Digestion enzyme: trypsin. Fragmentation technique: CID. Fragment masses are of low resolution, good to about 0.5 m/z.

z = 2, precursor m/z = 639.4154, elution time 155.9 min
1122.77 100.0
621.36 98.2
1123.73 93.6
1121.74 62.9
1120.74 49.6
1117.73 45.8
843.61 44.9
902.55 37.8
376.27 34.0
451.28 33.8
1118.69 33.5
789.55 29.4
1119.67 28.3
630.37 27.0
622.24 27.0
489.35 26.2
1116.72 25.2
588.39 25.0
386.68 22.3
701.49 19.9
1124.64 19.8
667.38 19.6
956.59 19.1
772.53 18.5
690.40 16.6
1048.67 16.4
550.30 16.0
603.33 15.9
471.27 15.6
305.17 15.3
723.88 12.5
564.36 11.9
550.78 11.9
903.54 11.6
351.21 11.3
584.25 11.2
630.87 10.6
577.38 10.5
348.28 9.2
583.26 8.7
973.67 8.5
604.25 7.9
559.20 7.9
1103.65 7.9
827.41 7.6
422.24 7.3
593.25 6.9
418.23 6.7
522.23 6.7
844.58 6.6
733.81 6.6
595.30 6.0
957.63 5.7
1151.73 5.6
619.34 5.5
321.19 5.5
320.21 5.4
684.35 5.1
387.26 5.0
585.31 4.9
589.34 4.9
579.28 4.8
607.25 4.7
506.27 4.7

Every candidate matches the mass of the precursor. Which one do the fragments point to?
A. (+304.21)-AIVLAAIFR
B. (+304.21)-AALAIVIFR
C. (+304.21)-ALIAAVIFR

Choice A ((+304.21)-AIVLAAIFR).

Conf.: near certain
Identified fragments: y2-NH3 305.17, a1 348.28, b1 376.27, y3-NH3 418.23, b2-H2O 471.27, b2 489.35, y4 506.27, y5 577.38, b3 588.39, b3+i 589.34, precursor-H2O(2+) 630.37, y6 690.40, b4 701.49, b5 772.53, y7 789.55, b6 843.61, b6+i 844.58, y8 902.55, y8+i 903.54, b7 956.59, b7+i 957.63, b8 1103.65